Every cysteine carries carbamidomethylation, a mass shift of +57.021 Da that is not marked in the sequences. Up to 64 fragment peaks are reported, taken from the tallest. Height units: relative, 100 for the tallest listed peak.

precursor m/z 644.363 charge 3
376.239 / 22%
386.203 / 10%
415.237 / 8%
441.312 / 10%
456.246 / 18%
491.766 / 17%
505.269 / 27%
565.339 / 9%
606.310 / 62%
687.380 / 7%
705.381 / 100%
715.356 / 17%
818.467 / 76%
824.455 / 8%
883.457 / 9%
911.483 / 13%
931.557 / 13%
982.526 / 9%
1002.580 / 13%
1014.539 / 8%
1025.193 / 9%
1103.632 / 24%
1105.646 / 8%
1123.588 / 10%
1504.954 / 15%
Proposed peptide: VSAQSELLTALLVTEAGTK
Probability: 99%
Competing matches: none found
Mods: none; Chemical formula: C84H147N21O30; Calculated monoisotopic mass: 1930.0623 Da; Intensity explained: 71%; Cleavages seen: 9 of 18; Observed mass: 1930.067 Da; Stretches of unproven order: V1-Q4, S5-L7, E15-K19
Annotated peaks:
  505.269 y5
  606.310 y6
  705.381 y7
  818.467 y8
  931.557 y9
  1002.580 y10
  1103.632 y11
  386.203 b4
  715.356 b7
  687.380 y7-H2O
  911.483 b9-H2O
  982.526 b10-H2O

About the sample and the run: Taxonomy: Arabidopsis thaliana. Conditions of this sample: strain: Col-0; time: 2.5 weeks growth; medium: soil, 16 hour photoperiod. The digestion used trypsin. Acquisition instrument: Q Exactive.